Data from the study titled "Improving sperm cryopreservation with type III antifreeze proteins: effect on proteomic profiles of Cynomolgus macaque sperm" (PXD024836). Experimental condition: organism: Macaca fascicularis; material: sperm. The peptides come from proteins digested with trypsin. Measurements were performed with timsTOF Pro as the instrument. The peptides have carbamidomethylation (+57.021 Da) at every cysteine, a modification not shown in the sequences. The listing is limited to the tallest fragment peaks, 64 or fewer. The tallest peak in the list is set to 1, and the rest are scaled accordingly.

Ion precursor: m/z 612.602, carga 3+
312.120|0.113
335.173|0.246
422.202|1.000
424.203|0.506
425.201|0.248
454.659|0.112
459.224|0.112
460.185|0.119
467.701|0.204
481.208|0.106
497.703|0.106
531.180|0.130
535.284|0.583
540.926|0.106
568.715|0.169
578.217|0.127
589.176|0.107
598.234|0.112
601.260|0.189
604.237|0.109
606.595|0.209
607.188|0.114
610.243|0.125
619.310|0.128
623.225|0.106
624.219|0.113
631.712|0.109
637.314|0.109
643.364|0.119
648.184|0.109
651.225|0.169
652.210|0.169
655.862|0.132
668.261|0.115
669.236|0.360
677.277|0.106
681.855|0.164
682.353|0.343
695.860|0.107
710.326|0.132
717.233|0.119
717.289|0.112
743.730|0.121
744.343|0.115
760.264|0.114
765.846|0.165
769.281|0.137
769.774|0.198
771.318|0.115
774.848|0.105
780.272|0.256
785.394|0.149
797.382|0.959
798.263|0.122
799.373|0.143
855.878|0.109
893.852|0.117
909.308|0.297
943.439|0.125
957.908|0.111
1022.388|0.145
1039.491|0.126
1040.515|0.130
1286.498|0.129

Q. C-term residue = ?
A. K = lysine.

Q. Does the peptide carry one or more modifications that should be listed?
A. No modifications to list.

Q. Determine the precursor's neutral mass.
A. Computed: 1834.784 Da. Method: (m/z − 1.00728) × 3.

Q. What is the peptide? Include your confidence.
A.
1) QCQDHQELDFISGMK 0.99

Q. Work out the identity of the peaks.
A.
335.173 → y3
422.202 → y4
535.284 → y5
682.353 → y6
797.382 → y7
1039.491 → y9
710.326 → y12++
669.236 → b5
765.846 → y13-NH3++
651.225 → b5-H2O
652.210 → b5-NH3
780.272 → b6-NH3
909.308 → b7-NH3
1022.388 → b8-NH3
568.715 → b9-H2O++
771.318 → b13-NH3++
606.595 → parent-H2O+++

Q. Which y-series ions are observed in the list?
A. y3, y4, y5, y6, y7, y9 and y12.

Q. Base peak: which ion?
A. m/z 422.202 represents y4, namely the last 4 residues (SGMK), charge 1+.

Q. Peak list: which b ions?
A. b5.